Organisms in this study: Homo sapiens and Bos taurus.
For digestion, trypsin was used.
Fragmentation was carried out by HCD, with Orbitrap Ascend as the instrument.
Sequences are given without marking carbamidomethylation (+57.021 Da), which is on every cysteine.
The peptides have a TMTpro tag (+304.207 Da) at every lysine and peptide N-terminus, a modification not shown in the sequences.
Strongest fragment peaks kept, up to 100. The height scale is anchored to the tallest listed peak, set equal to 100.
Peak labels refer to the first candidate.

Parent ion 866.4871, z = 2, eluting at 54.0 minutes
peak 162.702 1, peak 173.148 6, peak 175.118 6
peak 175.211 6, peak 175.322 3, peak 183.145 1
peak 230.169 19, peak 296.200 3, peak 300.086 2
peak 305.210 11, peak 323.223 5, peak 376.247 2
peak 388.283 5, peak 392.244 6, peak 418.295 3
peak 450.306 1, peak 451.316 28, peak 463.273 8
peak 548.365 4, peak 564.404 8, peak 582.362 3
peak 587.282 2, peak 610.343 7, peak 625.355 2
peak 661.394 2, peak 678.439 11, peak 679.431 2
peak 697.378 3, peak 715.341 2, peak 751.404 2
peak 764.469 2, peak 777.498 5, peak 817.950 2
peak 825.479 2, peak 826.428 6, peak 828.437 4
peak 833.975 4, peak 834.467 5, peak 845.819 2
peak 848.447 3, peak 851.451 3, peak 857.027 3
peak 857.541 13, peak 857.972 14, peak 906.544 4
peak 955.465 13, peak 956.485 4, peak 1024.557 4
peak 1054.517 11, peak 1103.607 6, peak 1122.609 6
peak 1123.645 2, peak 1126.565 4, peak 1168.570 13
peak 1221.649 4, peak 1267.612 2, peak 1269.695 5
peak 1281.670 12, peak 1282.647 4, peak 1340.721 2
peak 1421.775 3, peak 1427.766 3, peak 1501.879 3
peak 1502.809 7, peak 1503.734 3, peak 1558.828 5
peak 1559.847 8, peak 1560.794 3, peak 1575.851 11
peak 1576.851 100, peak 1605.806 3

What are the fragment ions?
y1 451.316, y2 564.404, y3 678.439, y4 777.498, y5 906.544, y7 1122.609, y8 1269.695, y9 1340.721, b1 392.244, b2 463.273, b3 610.343, b4 697.378, b5 826.428, b6 955.465, b7 1054.517, b8 1168.570, b9 1281.670, a3 582.362, precursor-NH3²⁺ 857.972, cleaved tag 305.210

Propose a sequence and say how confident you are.
1. SAFSEEVNIK, probability 99%